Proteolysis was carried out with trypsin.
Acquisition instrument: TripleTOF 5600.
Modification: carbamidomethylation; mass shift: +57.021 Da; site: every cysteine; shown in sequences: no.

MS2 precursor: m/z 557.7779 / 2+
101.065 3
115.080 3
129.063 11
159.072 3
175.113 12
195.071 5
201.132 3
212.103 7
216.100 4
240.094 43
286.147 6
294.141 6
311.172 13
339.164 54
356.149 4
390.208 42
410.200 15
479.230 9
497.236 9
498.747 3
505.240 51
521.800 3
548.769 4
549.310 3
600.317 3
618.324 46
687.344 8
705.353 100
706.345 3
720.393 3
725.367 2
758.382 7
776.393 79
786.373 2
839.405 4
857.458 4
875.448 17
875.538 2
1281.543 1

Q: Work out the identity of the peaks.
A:
  390.208 y3 +SQR
  505.240 y4 +D
  618.324 y5 +L
  705.353 y6 +S
  776.393 y7 +A
  875.448 y8 +V
  240.094 b2 +[Gln->pyro-Glu]-QQ
  339.164 b3 +V
  410.200 b4 +A
  497.236 b5 +S
  286.147 y2-NH3
  600.317 y5-H2O
  687.344 y6-H2O
  758.382 y7-H2O
  857.458 y8-H2O
  479.230 b5-H2O
  212.103 a2
  311.172 a3
  548.769 prec-H2O²⁺

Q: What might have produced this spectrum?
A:
- [Gln->pyro-Glu]-QQVASLDSQR (very strong, 99%)

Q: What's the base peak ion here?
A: The ion y6 accounts for m/z 705.353: the last 6 residues (SLDSQR), charge 1+.